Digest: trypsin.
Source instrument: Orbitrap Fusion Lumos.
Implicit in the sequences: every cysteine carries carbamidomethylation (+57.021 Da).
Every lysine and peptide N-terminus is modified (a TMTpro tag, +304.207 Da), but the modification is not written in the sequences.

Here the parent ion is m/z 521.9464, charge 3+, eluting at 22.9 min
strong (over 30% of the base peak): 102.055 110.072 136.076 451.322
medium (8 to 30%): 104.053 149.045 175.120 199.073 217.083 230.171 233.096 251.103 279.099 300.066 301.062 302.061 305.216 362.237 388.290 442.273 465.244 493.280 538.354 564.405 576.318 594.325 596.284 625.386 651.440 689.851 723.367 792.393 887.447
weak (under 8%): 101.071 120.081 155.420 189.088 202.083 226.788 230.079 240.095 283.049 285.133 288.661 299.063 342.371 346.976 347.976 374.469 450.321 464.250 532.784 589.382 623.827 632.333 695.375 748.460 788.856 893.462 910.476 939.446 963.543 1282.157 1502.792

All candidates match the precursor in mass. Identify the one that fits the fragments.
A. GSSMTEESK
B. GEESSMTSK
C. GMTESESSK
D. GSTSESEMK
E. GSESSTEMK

Choice C (GMTESESSK).

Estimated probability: 0.99
Ions assigned:
102.055: Imm-E
104.053: Imm-M
305.216: intact tag
362.237: b1
451.322: y1
493.280: b2
538.354: y2
576.318: b3-H2O
594.325: b3
625.386: y3
695.375: a4
723.367: b4
792.393: b5-H2O
939.446: b6